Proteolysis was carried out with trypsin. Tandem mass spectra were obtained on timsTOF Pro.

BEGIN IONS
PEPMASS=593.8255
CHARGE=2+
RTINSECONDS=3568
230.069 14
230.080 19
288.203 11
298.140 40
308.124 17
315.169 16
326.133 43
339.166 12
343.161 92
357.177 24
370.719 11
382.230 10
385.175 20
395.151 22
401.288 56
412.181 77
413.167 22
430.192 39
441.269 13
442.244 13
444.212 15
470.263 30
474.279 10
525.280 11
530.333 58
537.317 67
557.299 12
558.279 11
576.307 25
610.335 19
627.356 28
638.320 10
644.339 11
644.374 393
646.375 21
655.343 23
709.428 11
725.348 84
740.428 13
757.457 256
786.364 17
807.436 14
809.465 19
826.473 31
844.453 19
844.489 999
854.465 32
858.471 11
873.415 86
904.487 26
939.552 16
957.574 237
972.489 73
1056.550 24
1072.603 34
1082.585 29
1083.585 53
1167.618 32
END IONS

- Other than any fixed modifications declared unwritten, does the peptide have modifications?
  No, there is none to report.

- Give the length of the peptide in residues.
  A total of 10 residues.

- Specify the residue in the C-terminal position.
  R (arginine).

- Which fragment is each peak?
  288.203: y(2) | 401.288: y(3) | 530.333: y(4) | 644.374: y(5) | 757.457: y(6) | 844.489: y(7) | 957.574: y(8) | 1072.603: y(9) | 230.080: b(2) | 343.161: b(3) | 430.192: b(4) | 786.364: b(7) | 740.428: y(6)-NH3 | 370.719: y(6)-NH3 2+ | 826.473: y(7)-H2O | 326.133: b(3)-NH3 | 412.181: b(4)-H2O | 413.167: b(4)-NH3 | 315.169: a(3) | 339.166: internal INE-H2O | 357.177: internal INE | 444.212: internal SINE | 470.263: internal INEL

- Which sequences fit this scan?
  1. NDISINELIR, probability 0.99